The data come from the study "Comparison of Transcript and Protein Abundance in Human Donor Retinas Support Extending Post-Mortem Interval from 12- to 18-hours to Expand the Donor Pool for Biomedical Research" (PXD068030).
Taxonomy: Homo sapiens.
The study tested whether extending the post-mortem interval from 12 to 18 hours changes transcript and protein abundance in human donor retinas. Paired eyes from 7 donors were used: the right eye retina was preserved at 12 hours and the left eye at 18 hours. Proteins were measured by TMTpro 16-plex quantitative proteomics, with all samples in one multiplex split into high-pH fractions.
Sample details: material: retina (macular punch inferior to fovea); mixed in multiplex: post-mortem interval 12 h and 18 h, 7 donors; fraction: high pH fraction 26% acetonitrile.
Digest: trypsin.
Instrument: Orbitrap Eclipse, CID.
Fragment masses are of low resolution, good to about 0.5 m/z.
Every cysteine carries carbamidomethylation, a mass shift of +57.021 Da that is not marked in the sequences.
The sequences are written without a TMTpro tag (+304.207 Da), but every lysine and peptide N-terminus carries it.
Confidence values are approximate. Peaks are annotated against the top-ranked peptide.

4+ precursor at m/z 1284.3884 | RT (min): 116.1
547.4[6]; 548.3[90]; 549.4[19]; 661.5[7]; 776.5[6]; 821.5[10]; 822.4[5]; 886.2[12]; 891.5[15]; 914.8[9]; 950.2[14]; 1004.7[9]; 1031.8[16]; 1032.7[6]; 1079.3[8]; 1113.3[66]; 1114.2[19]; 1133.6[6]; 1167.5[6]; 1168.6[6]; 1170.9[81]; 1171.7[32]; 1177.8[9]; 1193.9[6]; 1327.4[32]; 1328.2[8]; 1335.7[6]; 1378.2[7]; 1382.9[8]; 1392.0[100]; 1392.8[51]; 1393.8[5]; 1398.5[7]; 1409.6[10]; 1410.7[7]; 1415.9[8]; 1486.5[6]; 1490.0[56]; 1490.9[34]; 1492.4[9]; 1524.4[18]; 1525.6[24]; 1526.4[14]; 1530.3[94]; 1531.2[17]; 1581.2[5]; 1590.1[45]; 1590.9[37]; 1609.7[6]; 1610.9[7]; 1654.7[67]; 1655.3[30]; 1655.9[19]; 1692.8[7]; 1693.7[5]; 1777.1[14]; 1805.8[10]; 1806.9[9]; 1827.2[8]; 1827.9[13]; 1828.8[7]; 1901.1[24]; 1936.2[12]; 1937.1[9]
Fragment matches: {"548.3": "y2", "549.4": "y2+i", "661.5": "y3", "776.5": "y4", "821.5": "b12^2", "886.2": "b13^2", "891.5": "y5", "914.8": "y13^2", "950.2": "b14^2", "1004.7": "y6", "1031.8": "b15^2", "1079.3": "y16^2", "1113.3": "b16^2", "1133.6": "y7", "1170.9": "b17^2", "1327.4": "b20^2", "1335.7": "y9", "1382.9": "b21-H2O^2", "1392.0": "b21^2", "1398.5": "y22^2", "1490.0": "b23^2", "1525.6": "b24^2", "1590.1": "b25^2", "1609.7": "y25-H2O^2", "1654.7": "b26^2", "1827.2": "b29^2", "1827.9": "y13", "1828.8": "y13+i", "1936.2": "b31^2"}
Peptide: ITVEEALAHPYLEQYYDPTDEPVAEEPFTFAMELDDLPK [0.99]
PTMs: only the fixed ones | Elemental formula: C223[13C]14H351N45[15N]4O75S | Precursor mass error: +0.3 ppm | Bonds covered: 21 of 38 | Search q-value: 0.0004 | Taxon: Homo sapiens